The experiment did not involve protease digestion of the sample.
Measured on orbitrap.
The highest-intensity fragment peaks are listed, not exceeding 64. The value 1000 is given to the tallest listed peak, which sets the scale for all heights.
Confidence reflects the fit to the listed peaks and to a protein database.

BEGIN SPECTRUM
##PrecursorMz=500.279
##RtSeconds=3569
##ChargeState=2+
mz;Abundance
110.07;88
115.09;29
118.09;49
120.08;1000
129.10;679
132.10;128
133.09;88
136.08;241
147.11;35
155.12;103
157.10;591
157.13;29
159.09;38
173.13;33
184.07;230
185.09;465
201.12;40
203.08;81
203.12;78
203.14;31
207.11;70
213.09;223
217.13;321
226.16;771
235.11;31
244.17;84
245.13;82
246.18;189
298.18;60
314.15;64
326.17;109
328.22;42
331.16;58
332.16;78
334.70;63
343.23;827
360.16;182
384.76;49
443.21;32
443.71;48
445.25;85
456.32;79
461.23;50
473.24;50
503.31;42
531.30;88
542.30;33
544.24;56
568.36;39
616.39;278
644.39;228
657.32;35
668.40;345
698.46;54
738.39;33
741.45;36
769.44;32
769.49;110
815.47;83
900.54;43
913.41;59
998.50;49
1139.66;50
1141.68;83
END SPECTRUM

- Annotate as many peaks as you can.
  118.09 is y1 | 120.08 is imm F | 157.10 is a2 | 185.09 is b2 | 213.09 is int(PD) | 217.13 is int(PF-CO) | 226.16 is int(PK) | 245.13 is int(PF) | 246.18 is y2 | 314.15 is b3-H2O | 326.17 is int(PDI) | 332.16 is b3 | 334.70 is y6 2+ | 343.23 is y3 | 360.16 is int(FPD) | 456.32 is y4 | 473.24 is int(FPDI) | 544.24 is b5 | 657.32 is b6 | 668.40 is y6 | 815.47 is y7

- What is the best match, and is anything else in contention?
  SPFPDIPKV (prob. 99%)

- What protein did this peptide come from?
  Protein mono-ADP-ribosyltransferase PARP4 (PARP4, Q9UKK3), residues 1186 to 1194.